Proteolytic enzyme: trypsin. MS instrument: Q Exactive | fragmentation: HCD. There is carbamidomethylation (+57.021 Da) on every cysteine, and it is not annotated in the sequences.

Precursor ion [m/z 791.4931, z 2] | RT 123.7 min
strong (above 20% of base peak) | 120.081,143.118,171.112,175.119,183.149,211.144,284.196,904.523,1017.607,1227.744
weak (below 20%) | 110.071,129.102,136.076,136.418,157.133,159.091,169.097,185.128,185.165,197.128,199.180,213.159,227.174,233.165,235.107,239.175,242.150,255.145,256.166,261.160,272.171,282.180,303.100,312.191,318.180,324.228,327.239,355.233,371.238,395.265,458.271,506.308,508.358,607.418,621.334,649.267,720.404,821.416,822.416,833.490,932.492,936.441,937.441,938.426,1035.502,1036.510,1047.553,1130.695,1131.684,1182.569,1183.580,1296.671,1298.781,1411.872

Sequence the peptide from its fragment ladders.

The precursor appears at m/z 791.4931 with charge 2+; its neutral mass is 1580.972 Da.

Beginning at water plus a proton (19.018), read the y ions from the C-terminus:
y1 175.119: +156.101 = R
y2 272.171: +97.052 = P
y3 371.238: +99.067 = V
y4 458.271: +87.033 = S
y5 621.334: +163.063 = Y
y6 720.404: +99.070 = V
y7 833.490: +113.086 = L/I
y8 904.523: +71.033 = A
y9 1017.607: +113.084 = L/I
y10 1130.695: +113.088 = L/I
y11 1227.744: +97.049 = P
y12 1298.781: +71.037 = A
y13 1411.872: +113.091 = L/I
MH+ minus the last y ion: 170.11 = tentatively A + V, or G + L/I, order unknown

Stepping through the b ions from the N-terminus, beginning from a proton (1.007):
b2 171.112: +170.105 = tentatively A + V, or G + L/I, order unknown
b3 284.196: +113.084 = L/I
b4 355.233: +71.037 = A

These steps get as far as {170.105}LAPLLALVYSVPR, leaving the gaps open. Any L could be I.

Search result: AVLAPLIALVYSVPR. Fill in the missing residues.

170.105 Da is AV, whose residues add up to 170.106.
The whole peptide comes to 1580.965 Da, against 1580.972 measured.

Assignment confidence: 99%
Fragment matches:
175.119 y1
272.171 y2
371.238 y3
458.271 y4
621.334 y5
720.404 y6
833.490 y7
904.523 y8
1017.607 y9
1130.695 y10
1227.744 y11
1298.781 y12
1411.872 y13
171.112 b2
284.196 b3
355.233 b4
255.145 y2-NH3
143.118 a2
327.239 a4
157.133 internal-LA-CO
169.097 internal-AP
183.149 internal-PL-CO
185.128 internal-LA
185.165 internal-VL-CO
197.128 internal-VP
199.180 internal-LI-CO
211.144 internal-PL
213.159 internal-VL
227.174 internal-LI
282.180 internal-LAP
324.228 internal-PLI
395.265 internal-LAPL
607.418 internal-PLIALV
136.076 imm(Y)
Probably mixed in: GLLLFVDEADAFLR, charge 2, m/z 789.93; its peaks: y4 506.308, y7 821.416, y8 936.441, y9 1035.502, y10 1182.569